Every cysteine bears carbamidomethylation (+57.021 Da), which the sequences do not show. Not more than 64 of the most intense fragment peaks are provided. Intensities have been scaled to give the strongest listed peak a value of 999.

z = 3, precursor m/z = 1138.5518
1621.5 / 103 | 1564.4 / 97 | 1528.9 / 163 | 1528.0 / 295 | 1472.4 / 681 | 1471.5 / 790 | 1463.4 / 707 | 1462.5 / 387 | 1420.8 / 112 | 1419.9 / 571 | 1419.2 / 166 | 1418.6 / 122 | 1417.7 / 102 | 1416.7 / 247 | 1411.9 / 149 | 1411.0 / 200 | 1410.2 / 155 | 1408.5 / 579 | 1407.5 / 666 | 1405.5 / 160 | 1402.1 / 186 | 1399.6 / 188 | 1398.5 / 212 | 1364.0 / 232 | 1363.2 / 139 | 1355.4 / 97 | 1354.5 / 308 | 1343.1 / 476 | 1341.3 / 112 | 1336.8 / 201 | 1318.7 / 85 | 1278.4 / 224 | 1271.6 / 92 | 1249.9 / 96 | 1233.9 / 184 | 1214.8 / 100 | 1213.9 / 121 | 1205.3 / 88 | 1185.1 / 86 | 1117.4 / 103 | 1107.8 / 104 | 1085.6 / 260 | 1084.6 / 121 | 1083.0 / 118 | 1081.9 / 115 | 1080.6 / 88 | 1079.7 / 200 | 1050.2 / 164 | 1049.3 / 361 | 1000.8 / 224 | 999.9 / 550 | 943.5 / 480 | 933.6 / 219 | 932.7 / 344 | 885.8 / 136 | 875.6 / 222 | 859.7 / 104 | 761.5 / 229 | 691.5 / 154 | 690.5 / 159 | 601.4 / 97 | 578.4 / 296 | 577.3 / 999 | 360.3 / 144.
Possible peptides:
1. MDLIQEEEEEAVLDRYNSLGFGNAIPFSAR: confident
PTMs: none; Monoisotopic mass: 3412.6245 Da; Precursor mass error: +2.6 ppm; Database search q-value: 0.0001; From protein: GTP-binding protein, putative (Tb07.29D18.100, Q57TZ4); Position in protein: 224-253; Measured neutral mass: 3412.634 Da; Order not shown by the fragments: M1-L3, L13-D14, R15-N17, L19-G20, P26-R30
Peak annotations:
y5 577.3
y26(2+) 1471.5
y25(2+) 1407.5
y18(2+) 999.9
y24(2+) 1343.1
y26-H2O(2+) 1462.5
y19(2+) 1049.3
y9 932.7
y5 13C 578.4
y27(2+) 1528.0
b12 1416.7
y7 761.5
y23(2+) 1278.4
y8 875.6
y9 13C 933.6
y13 1336.8
y10 1079.7
b25(2+) 1419.2
y6 690.5
b25-H2O(2+) 1410.2
b3 360.3
y16(2+) 885.8
y20(2+) 1084.6
y22(2+) 1213.9
b18(2+) 1083.0
b9 1117.4
b12 13C 1417.7
b5 601.4
y12 1249.9
y10 13C 1080.6

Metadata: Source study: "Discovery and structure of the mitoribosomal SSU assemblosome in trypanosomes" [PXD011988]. Sample source (organism): Trypanosoma brucei brucei TREU927. Sample conditions: strain: TREU927; material: affinity-purified mitoribosomal small subunit assembly intermediate. The proteins underwent trypsin digestion. Acquired on LTQ Orbitrap Elite. Fragments were measured at unit resolution, so match them within 0.5 m/z.